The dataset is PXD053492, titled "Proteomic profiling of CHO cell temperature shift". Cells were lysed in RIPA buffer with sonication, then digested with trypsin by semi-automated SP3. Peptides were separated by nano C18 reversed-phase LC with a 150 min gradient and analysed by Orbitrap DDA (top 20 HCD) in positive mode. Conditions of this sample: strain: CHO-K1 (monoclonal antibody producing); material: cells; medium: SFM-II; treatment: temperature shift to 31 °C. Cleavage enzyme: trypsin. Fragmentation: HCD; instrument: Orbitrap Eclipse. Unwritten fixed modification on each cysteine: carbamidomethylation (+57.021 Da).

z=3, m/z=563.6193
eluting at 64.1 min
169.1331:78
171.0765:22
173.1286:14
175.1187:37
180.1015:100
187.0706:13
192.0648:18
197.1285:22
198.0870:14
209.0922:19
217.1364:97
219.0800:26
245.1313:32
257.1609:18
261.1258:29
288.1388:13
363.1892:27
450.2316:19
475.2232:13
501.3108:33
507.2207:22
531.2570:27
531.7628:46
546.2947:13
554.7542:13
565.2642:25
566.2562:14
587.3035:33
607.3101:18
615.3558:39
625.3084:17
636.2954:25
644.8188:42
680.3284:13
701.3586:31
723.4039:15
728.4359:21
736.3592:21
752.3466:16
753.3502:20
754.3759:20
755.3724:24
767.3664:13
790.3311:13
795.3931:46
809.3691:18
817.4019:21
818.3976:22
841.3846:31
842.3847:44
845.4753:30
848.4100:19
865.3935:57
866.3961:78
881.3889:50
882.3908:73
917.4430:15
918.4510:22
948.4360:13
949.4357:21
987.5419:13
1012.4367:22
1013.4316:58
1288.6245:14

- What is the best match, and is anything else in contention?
  VGMIDGECVINPTRK
Confidence: high, 99%

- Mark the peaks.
  * 288.1388 = b3
* 501.3108 = y4
* 587.3035 = y10++
* 615.3558 = y5
* 636.2954 = y11-NH3++
* 644.8188 = y11++
* 701.3586 = y12++
* 728.4359 = y6
* 795.3931 = y14++
* 987.5419 = y8
* 1288.6245 = y11

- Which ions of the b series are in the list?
  b3.